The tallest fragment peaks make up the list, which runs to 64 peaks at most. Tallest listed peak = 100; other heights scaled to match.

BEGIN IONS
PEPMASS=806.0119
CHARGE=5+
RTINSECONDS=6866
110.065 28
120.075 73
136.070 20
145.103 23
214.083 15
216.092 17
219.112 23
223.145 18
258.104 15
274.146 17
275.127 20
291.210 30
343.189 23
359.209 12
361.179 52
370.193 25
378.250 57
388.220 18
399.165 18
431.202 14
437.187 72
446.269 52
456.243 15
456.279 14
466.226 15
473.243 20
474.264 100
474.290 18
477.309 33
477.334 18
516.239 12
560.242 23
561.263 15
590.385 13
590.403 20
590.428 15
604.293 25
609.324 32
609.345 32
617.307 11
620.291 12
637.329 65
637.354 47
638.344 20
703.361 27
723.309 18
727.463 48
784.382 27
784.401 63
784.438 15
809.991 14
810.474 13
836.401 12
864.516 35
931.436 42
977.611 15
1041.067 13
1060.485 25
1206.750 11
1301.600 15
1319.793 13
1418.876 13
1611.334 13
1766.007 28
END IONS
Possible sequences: {"(itraq4)-ESLYFM(ox)ETSALEATNVENAFAEVLTQIHHIVSK(itraq4)": "99%"}
Modifications: an iTRAQ 4-plex tag on the N-terminus, oxidation on M6 and an iTRAQ 4-plex tag on K33
Elemental formula: C174[13C]6H281N43[15N]2O57S
Precursor mass error: -2.6 ppm
Share of listed intensity explained: 45%
Bonds covered: 16 of 32
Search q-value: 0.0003
Assignments: 219.112 -> AF internal, 275.127 -> HH internal, 291.210 -> y1, 361.179 -> b2, 378.250 -> y2, 446.269 -> a3, 456.279 -> LTQI internal, 474.264 -> b3, 477.309 -> y3, 590.403 -> y4, 637.329 -> b4, 727.463 -> y5, 784.401 -> b5, 864.516 -> y6, 931.436 -> b6, 977.611 -> y7, 1060.485 -> b7, 1301.600 -> b10-H2O, 1319.793 -> y10, 1418.876 -> y11, 1766.007 -> y14

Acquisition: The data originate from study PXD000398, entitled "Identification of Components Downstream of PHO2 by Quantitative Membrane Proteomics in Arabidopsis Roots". Organism: Arabidopsis thaliana. Experimental condition: material: root; fraction: SCX fraction 48. The protease here was trypsin. Instrument | TripleTOF 5600.